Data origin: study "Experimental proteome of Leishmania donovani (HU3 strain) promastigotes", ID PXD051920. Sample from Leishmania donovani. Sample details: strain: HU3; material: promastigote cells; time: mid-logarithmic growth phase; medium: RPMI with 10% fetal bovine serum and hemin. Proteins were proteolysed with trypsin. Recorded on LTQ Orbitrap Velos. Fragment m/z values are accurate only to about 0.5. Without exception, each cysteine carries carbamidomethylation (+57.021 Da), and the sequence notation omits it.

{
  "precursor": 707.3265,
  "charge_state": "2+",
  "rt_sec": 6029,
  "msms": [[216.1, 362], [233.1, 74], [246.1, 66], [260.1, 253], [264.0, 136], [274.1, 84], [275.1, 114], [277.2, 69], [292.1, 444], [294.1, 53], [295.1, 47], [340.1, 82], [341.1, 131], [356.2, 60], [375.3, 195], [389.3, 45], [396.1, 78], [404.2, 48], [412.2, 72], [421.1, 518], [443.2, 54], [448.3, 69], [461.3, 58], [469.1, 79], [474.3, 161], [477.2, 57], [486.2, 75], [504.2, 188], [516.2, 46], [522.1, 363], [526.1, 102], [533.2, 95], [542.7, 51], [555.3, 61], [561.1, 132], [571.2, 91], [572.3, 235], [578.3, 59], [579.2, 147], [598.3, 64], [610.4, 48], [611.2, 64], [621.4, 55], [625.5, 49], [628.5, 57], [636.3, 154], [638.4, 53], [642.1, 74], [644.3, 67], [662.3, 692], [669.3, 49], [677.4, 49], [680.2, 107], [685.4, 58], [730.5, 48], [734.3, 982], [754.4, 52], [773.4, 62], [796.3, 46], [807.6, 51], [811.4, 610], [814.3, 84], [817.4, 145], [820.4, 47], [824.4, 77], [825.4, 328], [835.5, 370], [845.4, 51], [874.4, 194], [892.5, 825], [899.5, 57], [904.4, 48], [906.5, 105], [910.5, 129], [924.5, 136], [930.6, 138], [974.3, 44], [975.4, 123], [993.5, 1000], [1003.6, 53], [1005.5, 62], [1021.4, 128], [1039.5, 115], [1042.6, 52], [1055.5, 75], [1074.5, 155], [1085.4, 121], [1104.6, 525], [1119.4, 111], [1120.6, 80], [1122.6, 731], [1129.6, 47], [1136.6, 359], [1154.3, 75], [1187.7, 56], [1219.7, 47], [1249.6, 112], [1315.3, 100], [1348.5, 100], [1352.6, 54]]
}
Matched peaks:
260.1	y2 +LK
375.3	y3 +D
474.3	y4 +V
734.3	y6 +PY
835.5	y7 +T
892.5	y8 +G
993.5	y9 +T
1122.6	y10 +E
292.1	b2 +CM
421.1	b3 +E
522.1	b4 +T
579.2	b5 +G
680.2	b6 +T
1039.5	b9 +PYV
1154.3	b10 +D
817.4	y7-H2O
874.4	y8-H2O
975.4	y9-H2O
274.1	b2-H2O
275.1	b2-NH3
504.2	b4-H2O
561.1	b5-H2O
662.3	b6-H2O
1021.4	b9-H2O
1249.6	b11-H2O
264.0	a2
Suggested sequence: CMETGTPYVDLK
Estimated probability: 99%
Mods: only the fixed ones
Formula: C60H96N14O21S2
Theoretical neutral mass: 1412.6316 Da
Cleavages seen: 8 of 11
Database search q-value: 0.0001
Measured neutral mass: 1412.638 Da